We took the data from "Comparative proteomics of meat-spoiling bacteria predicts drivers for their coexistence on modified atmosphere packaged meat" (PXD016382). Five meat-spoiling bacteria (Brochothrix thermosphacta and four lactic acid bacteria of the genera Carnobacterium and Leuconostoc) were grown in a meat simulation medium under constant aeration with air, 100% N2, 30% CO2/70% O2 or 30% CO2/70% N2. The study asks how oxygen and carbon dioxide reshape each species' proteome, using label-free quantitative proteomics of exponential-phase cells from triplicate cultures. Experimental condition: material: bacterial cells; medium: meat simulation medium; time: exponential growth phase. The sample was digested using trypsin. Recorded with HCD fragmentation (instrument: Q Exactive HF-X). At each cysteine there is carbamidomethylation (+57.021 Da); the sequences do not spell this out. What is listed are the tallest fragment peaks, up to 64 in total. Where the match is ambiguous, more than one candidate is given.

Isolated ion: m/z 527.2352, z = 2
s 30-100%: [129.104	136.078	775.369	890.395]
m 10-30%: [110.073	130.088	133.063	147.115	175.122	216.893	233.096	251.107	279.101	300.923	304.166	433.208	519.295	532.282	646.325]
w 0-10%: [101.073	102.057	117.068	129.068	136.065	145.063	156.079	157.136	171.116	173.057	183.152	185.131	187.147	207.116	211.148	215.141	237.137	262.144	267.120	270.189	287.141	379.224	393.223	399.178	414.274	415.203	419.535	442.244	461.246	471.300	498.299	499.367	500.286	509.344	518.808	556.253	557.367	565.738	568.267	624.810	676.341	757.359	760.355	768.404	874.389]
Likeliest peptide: YDENVEER [99%]
PTMs: none
Monoisotopic mass: 1052.4411 Da
Explained intensity: 45%
Cleavages seen: 7 of 7
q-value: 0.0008
Observed mass: 1052.456 Da
Assignments: 102.057 [imm. E]; 136.078 [imm. Y]; 175.122 [y1]; 251.107 [a2]; 279.101 [b2]; 287.141 [y2-NH3]; 304.166 [y2]; 415.203 [y3-H2O]; 433.208 [y3]; 532.282 [y4]; 646.325 [y5]; 757.359 [y6-H2O]; 775.369 [y6]; 890.395 [y7]